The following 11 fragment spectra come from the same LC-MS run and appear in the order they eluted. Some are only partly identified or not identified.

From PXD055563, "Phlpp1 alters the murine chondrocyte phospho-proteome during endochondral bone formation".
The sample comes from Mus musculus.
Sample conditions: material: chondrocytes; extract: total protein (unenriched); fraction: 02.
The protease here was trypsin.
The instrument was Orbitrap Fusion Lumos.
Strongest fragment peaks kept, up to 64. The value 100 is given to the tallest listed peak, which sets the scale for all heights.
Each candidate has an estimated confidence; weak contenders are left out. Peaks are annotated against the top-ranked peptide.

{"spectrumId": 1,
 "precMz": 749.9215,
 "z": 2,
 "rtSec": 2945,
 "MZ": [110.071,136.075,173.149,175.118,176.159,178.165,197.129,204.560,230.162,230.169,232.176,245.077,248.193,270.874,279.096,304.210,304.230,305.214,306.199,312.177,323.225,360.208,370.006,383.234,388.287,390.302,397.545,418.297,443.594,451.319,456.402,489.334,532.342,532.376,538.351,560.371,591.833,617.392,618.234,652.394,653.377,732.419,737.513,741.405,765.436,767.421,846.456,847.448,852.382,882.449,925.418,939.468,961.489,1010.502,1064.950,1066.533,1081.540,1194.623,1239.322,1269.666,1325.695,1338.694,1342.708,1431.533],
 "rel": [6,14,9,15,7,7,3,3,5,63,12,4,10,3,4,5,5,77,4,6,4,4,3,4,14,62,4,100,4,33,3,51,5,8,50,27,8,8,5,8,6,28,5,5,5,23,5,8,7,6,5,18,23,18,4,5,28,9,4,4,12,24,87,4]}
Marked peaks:
451.319  y1
538.351  y2
653.377  y3
767.421  y4
882.449  y5
939.468  y6
1010.502  y7
1081.540  y8
418.297  b1
489.334  b2
560.371  b3
617.392  b4
732.419  b5
846.456  b6
961.489  b7
390.302  a1
532.376  a3
741.405  precursor-NH3 2+
305.214  cleaved tag
Likeliest peptide: (+304.21)-LAAGDNN(+0.98)SK(+304.21)
ID confidence: very likely
Other possibilities: (+304.21)-LAAGDN(+0.98)NSK(+304.21) - long shot
Formula: C51[13C]14H109N13[15N]4O22
Observed mass: 1497.828 Da

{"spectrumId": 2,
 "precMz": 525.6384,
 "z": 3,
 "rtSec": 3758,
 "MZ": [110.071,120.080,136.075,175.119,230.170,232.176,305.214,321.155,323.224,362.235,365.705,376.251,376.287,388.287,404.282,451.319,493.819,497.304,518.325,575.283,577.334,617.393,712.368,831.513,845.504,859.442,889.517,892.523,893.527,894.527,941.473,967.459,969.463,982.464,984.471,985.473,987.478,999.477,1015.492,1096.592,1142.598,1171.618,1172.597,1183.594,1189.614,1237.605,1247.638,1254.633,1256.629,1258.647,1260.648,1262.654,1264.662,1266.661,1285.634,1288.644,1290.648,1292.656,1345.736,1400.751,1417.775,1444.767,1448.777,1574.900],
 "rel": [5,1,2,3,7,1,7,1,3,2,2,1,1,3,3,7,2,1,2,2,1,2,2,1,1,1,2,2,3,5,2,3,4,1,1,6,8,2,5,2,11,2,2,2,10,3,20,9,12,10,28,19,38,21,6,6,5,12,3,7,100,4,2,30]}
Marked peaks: none made
Likeliest peptide: no peptide assigned
Observed mass: 1573.893 Da

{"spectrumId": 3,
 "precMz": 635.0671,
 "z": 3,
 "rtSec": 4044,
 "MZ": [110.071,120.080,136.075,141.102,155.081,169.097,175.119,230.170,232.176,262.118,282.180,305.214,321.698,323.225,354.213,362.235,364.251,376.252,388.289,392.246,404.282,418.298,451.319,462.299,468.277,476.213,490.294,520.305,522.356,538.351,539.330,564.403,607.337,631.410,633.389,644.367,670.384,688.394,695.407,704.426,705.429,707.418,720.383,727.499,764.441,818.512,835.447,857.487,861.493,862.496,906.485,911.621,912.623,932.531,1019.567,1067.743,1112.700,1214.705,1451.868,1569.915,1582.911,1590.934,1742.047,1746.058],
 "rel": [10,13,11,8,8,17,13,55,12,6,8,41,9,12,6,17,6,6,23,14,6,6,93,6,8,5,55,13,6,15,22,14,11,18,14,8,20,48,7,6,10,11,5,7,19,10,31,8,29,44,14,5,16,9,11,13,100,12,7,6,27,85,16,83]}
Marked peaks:
451.319  y1
1067.743  y4
392.246  b1
607.337  b3
835.447  b5
906.485  b6
1019.567  b7
1451.868  b8
364.251  a1
305.214  cleaved tag
Likeliest peptide: (+304.21)-SSQLDALK(+304.21)K(+304.21) selected as M+1
ID confidence: very likely
Other possibilities: n/a
Formula: C66[13C]21H151N15[15N]6O24
Observed mass: 1902.179 Da (M+1 peak)

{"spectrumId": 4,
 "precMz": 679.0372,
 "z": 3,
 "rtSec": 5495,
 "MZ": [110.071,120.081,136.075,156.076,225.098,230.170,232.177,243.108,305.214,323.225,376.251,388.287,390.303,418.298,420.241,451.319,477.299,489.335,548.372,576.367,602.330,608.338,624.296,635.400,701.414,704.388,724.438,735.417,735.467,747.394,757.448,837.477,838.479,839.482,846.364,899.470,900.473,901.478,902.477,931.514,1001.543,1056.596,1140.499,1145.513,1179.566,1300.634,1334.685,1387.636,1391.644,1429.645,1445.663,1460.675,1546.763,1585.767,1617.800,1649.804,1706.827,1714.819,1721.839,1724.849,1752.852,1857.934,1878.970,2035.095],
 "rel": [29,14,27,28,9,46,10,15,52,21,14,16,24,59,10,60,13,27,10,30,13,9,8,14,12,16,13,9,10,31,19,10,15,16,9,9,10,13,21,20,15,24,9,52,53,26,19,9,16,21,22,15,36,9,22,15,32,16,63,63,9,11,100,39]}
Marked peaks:
451.319  y1
735.467  y4
1056.596  y7
1334.685  y9
1546.763  y11
1617.800  y12
418.298  b1
489.335  b2
701.414  b4
1300.634  b9
390.303  a1
2035.095  precursor
136.075  immonium Y
305.214  cleaved tag
Likeliest peptide: (+304.21)-LAPDYDALDVANK(+304.21), carrying a sodium ion in place of a proton (+21.982 Da) at an undetermined site
ID confidence: very likely
Other possibilities: n/a
Observed mass: 2034.090 Da

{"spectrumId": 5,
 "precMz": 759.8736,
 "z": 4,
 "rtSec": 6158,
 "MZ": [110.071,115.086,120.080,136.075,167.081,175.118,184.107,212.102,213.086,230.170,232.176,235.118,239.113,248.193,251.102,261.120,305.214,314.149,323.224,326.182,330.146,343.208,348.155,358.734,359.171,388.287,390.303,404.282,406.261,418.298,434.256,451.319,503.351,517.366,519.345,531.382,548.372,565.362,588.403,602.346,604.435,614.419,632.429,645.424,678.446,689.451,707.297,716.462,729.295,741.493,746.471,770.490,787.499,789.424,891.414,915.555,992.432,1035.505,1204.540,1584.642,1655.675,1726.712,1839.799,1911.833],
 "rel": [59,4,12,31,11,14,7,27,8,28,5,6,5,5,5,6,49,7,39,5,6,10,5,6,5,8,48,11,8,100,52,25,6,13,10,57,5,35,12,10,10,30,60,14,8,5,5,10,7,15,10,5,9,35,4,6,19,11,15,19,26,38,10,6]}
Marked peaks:
451.319  y1
565.362  y2
678.446  y3
434.256  b1
602.346  b3
992.432  b6
1584.642  b11
1655.675  b12
1726.712  b13
1839.799  b14
406.261  a1
136.075  immonium Y
305.214  cleaved tag
Likeliest peptide: (+304.21)-EPAC(+57.02)DDPDTEQAALAAVDYINK(+304.21) plus a sodium ion in place of a proton (+21.982 Da), site not determined
ID confidence: toss-up
Other possibilities: n/a
Observed mass: 3035.465 Da

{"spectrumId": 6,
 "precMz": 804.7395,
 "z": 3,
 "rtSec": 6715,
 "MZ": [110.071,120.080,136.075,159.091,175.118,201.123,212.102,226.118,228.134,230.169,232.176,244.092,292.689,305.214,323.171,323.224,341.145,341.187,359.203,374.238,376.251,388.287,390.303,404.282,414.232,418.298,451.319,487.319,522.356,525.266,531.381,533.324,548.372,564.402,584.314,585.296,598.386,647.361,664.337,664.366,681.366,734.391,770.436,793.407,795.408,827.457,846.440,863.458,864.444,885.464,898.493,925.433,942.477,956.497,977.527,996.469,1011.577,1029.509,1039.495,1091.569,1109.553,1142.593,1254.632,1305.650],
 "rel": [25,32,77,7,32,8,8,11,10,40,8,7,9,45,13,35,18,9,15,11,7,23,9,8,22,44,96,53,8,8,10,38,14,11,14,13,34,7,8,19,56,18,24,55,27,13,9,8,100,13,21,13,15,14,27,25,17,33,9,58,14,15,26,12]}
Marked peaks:
451.319  y1
598.386  y2
770.436  y4
885.464  y5
956.497  y6
418.298  b1
533.324  b2
664.366  b3
793.407  b4
864.444  b5
977.527  b6
1091.569  b7
1254.632  b8
846.440  b5-H2O
390.303  a1
228.134  internal IN
244.092  internal ADG
120.080  immonium F
136.075  immonium Y
305.214  cleaved tag
Likeliest peptide: (+304.21)-LN(+0.98)MEAINYMAADGDFK(+304.21)
ID confidence: near certain
Other possibilities: n/a
Formula: C94[13C]14H168N20[15N]4O33S2
Observed mass: 2411.197 Da

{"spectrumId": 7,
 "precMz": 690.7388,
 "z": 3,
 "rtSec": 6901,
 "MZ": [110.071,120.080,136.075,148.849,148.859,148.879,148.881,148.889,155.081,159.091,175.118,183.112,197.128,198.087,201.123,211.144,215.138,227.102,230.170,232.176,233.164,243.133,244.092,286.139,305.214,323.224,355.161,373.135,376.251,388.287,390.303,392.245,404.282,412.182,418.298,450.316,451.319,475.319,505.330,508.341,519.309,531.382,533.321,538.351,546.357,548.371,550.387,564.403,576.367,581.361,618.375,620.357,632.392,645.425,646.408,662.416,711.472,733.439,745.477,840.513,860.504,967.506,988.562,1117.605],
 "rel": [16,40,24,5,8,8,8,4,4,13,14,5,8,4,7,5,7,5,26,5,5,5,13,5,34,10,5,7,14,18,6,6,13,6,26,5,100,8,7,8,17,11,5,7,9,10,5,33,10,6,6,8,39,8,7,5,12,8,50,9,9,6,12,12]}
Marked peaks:
451.319  y1
564.403  y2
711.472  y3
840.513  y4
404.282  b1
519.309  b2
632.392  b3
745.477  b4
860.504  b5
988.562  b6
1117.605  b7
215.138  internal EI-CO
243.133  internal EI
244.092  internal N(+0.98)Q
373.135  internal N(+0.98)QE
120.080  immonium F
305.214  cleaved tag
Likeliest peptide: (+304.21)-VDLLN(+0.98)QEIEFLK(+304.21)
ID confidence: near certain
Other possibilities: n/a
Formula: C83[13C]14H158N16[15N]4O28
Observed mass: 2069.195 Da

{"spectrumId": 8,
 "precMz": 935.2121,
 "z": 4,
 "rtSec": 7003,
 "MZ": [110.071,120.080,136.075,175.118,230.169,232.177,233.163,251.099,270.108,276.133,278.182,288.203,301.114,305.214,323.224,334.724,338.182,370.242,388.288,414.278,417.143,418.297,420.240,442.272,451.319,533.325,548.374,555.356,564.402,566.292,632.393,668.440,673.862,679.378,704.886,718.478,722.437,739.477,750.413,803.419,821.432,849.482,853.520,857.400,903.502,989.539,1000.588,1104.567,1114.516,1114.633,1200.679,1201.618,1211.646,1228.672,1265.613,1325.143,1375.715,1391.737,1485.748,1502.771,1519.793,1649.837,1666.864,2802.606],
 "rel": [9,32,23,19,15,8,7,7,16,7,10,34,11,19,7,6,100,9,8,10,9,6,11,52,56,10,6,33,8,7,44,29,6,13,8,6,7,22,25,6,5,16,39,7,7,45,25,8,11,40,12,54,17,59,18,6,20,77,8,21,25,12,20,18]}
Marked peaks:
175.118  y1
338.182  y2
566.292  y4
679.378  y5
750.413  y6
849.482  y7
1265.613  y11
442.272  b1
555.356  b2
278.182  b2 2+
668.440  b3
334.724  b3 2+
739.477  b4
370.242  b4 2+
853.520  b5
1000.588  b6
1114.633  b7
1228.672  b8
1391.737  b9
1519.793  b10
1666.864  b11
989.539  y9-CH4SO
1104.567  y10-CH4SO
1201.618  y11-CH4SO
1211.646  b8-NH3
1502.771  b10-NH3
1649.837  b11-NH3
414.278  a1
1200.679  a8
270.108  internal PDG
276.133  internal QF
301.114  internal GEN
417.143  internal PDGM(+15.99)
110.071  immonium H
120.080  immonium F
136.075  immonium Y
305.214  cleaved tag
Likeliest peptide: (+304.21)-HILANFNNYQFFIGENMNPDGM(+15.99)VALLDYR selected as M+1
ID confidence: likely
Other possibilities: (+304.21)-HILANFNNYQFFIGENMNP(+15.99)DGMVALLDYR selected as M+1 - long shot
Observed mass: 3736.819 Da (M+1 peak)

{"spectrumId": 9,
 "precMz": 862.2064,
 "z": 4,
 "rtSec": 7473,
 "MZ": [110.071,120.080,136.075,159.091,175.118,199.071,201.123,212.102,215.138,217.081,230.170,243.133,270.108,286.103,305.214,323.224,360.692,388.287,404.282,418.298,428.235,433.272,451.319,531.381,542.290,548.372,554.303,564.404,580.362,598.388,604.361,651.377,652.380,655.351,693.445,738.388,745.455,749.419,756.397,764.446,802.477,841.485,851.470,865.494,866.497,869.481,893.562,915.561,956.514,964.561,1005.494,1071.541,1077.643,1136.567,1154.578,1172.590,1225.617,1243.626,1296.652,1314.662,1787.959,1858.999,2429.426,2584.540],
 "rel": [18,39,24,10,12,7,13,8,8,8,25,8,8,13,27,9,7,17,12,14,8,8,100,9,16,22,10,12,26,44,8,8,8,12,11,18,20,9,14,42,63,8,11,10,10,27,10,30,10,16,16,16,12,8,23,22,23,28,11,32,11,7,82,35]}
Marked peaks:
451.319  y1
598.388  y2
745.455  y3
802.477  y4
915.561  y5
554.303  b6
655.351  b7
756.397  b8
869.481  b9
956.514  b10
1071.541  b11
1172.590  b12
1243.626  b13
1314.662  b14
738.388  b8-H2O
851.470  b9-H2O
1154.578  b12-H2O
1225.617  b13-H2O
1296.652  b14-H2O
841.485  a9
199.071  internal DT-H2O
201.123  internal LS
215.138  internal TL
217.081  internal DT
120.080  immonium F
305.214  cleaved tag
Likeliest peptide: RTGPAATTLSDTAAAESLVDSSEVTVIGFFK(+304.21)
ID confidence: very likely
Other possibilities: n/a
Formula: C145[13C]7H246N36[15N]2O52
Observed mass: 3444.796 Da

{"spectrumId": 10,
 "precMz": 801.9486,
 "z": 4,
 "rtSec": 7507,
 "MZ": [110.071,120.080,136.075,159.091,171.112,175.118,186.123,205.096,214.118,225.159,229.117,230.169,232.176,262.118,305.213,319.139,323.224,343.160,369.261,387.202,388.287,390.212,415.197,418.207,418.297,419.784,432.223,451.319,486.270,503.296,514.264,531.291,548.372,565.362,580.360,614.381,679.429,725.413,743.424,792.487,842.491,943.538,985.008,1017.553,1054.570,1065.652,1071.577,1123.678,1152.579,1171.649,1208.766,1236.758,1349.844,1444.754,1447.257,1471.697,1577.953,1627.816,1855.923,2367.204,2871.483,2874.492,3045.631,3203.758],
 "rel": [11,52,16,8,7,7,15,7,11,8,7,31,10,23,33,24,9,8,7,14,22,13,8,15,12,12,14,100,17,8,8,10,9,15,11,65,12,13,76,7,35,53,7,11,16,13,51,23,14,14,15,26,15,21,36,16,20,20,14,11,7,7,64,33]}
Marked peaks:
451.319  y1
565.362  y2
792.487  y4
1627.816  y11
1855.923  y13
985.008  y14 2+
2367.204  y18
369.261  b1 2+
419.784  b2 2+
1123.678  b5
1236.758  b6
1349.844  b7
1577.953  b9
1208.766  a6
343.160  internal DNI
305.213  cleaved tag
Likeliest peptide: (+304.21)-K(+304.21)TPMGIILDALEQQEDNINK(+304.21), carrying a sodium ion in place of a proton (+21.982 Da) at an undetermined site
ID confidence: toss-up
Other possibilities: n/a
Observed mass: 3203.765 Da

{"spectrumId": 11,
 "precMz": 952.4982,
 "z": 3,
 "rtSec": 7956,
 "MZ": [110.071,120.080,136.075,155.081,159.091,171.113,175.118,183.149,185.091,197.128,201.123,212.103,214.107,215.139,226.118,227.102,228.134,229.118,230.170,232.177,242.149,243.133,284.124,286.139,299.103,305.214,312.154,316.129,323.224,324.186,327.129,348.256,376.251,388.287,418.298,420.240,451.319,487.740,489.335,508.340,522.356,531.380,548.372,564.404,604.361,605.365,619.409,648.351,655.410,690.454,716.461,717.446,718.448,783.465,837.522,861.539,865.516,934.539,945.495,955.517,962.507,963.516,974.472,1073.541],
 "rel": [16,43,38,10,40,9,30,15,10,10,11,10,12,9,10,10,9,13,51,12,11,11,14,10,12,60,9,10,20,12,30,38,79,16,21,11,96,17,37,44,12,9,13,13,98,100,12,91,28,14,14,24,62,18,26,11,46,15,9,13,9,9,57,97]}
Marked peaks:
451.319  y1
508.340  y2
655.410  y3
783.465  y5
955.517  y7
420.240  b1
648.351  b3
974.472  b6
1073.541  b7
286.139  internal VGE
327.129  internal DPN
120.080  immonium F
159.091  immonium W
305.214  cleaved tag
Likeliest peptide: (+304.21)-DLDPNDVWEIVGELGDGAFGK(+304.21) selected as M+1
ID confidence: very likely
Other possibilities: n/a
Formula: C116[13C]14H198N26[15N]4O41
Observed mass: 2854.473 Da (M+1 peak)